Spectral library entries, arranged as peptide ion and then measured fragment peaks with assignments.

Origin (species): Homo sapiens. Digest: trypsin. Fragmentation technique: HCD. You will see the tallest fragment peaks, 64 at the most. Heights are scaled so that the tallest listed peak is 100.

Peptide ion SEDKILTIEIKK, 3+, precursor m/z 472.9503
129.103[100.0] [y1-H2O] 517.338[68.8] [y4] 189.088[51.1] [a2] 630.422[41.0] [y5] 731.472[40.7] [y6] 573.291[40.5] [b5]
217.083[32.3] [b2] 275.209[31.0] [y2] 388.295[26.7] [y3] 244.131[23.0] [internal DK] 499.328[22.9] [y4-H2O] 787.422[22.1] [b7]
215.141[20.6] [internal LT] 464.960[20.5] 844.557[20.2] [y7] 686.375[20.1] [b6] 187.145[20.0] [internal LT-CO] 226.120[18.4]
769.413[17.7] [b7-H2O] 147.114[17.6] [y1] 460.206[16.3] [b4] 242.188[15.6] [internal KI] 243.135[15.0] [internal IE] 171.077[14.3]
344.183[14.2] [internal TIE] 357.215[13.6] [internal DKI] 154.051[13.4] 126.056[12.4] 555.279[12.3] [b5-H2O] 957.641[10.6] [y8]
674.340[10.4] 130.087[10.2] [y1-NH3] 442.307[9.3] 457.268[8.5] [internal LTIE] 470.301[7.7] [internal DKIL] 257.198[7.5] [y2-H2O]
571.349[6.4] 468.248[6.3] 332.111[6.2] [b3] 339.204[6.1] 553.337[5.9] 227.177[5.8] [internal IL]
545.293[5.7] [a5] 442.195[5.5] [b4-H2O] 656.331[5.3] 199.182[5.2] [internal IL-CO] 197.130[5.1] [internal LT-H2O] 371.232[4.9] [internal EIK]
356.219[4.8] [internal IEI] 570.353[4.8] 209.093[4.8] 197.166[4.4] 601.384[4.1] 939.625[2.5] [y8-H2O]
600.884[2.5] [y10++] 456.322[2.4] [internal KILT] 713.460[2.3] [y6-H2O] 465.954[2.3] 329.222[2.3] 519.338[2.3]
315.715[2.2] [y5++] 189.072[2.2] 144.066[2.0] 759.433[2.0] [a7]
ID confidence: 99%

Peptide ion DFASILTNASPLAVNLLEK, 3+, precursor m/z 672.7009
235.106[100.0] [a2] 996.602[73.6] [y9] 263.101[54.7] [b2] 120.080[46.1] [immonium F] 786.466[45.2] [y7] 133.085[28.2]
403.159[25.0] [b4-H2O] 498.805[23.3] [y9++] 201.122[22.5] [internal SI] 1083.632[22.5] [y10] 616.364[21.4] [y5] 334.138[20.7] [b3]
899.550[20.0] [y8] 516.242[17.5] [b5-H2O] 183.148[17.1] [internal PL-CO] 715.433[16.4] [y6] 229.117[13.4] 211.143[11.2] [internal PL]
358.160[11.0] 147.112[11.0] [y1] 735.342[10.6] 129.102[9.9] [y1-H2O] 304.161[9.3] 136.075[9.2]
608.377[8.7] [internal PLAVNL] 421.168[8.5] [b4] 215.139[8.4] [internal LT] 389.238[8.4] [y3] 177.112[8.3] 175.118[8.3]
282.179[8.0] [internal PLA] 998.625[7.8] 254.148[7.6] 502.323[7.6] [y4] 173.128[7.6] [internal SI-CO] 216.096[7.5] [internal TN]
933.469[7.4] [b9] 571.312[7.2] 534.255[7.2] [b5] 600.329[7.0] 261.157[6.9] 582.321[6.7]
287.135[6.5] [internal TNA] 487.250[6.4] 214.117[6.4] [internal VN] 276.154[6.2] [y2] 1154.666[6.1] [y11] 400.217[6.1] [internal LTNA]
228.132[6.1] [internal NL] 442.229[6.1] 200.138[6.1] [internal NL-CO] 258.143[6.0] [y2-H2O] 327.201[6.0] [internal VNL] 942.416[6.0]
199.179[6.0] 495.289[5.8] [internal PLAVN] 233.163[5.8] 647.334[5.7] [b6] 186.087[5.6] [internal NA] 175.086[5.5]
398.239[5.4] [internal LAVN] 844.411[5.4] [b8-H2O] 341.216[5.1] [internal NLL] 1268.721[5.0] [y12]
ID confidence: 99%

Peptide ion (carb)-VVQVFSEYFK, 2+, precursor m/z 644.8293
820.382[100.0] [y6] 228.133[78.2] [internal VQ] 143.081[72.8] [b1] 919.451[70.1] [y7] 728.389[56.1] 120.080[54.7] [immonium F]
235.106[48.7] [internal FS] 242.149[43.0] [b2] 673.314[42.1] [y5] 457.240[35.2] [y3] 294.180[33.7] [y2] 1047.513[30.1] [y8]
129.102[29.3] [y1-H2O] 515.252[27.7] [y8-H2O++] 263.102[26.7] 147.112[26.0] [y1] 327.200[25.7] [internal VQV] 370.205[25.3] [b3]
1030.486[25.2] [y8-NH3] 430.225[21.7] 1146.581[20.9] [y9] 586.287[16.3] [y4] 136.075[16.1] [immonium Y] 171.149[15.7]
380.141[14.1] [internal SEY] 261.155[13.4] 199.143[13.3] 197.128[13.2] 560.304[13.2] 364.148[12.9] [internal FSE]
157.096[12.8] 200.138[12.7] [internal VQ-CO] 130.085[12.3] [y1-NH3] 201.122[12.0] 429.221[12.0] 447.221[11.9]
364.699[11.7] 183.112[11.5] 133.085[11.1] 226.117[11.1] 469.275[11.0] [b4] 527.211[10.0] [internal FSEY]
217.080[9.8] [internal SE] 175.118[9.6] 259.174[9.6] 631.336[9.5] 282.180[9.4] 199.070[9.4] [internal SE-H2O]
272.122[9.2] 211.107[9.1] 169.096[9.1] 346.138[8.6] [internal FSE-H2O] 199.180[8.6] 353.179[8.4] [b3-NH3]
256.164[8.1] 225.122[7.6] 244.091[7.5] 468.241[7.5] 723.362[7.3] 355.231[7.2]
244.128[7.0] 573.267[6.9] 325.185[6.8] 842.467[6.5]
ID confidence: 99%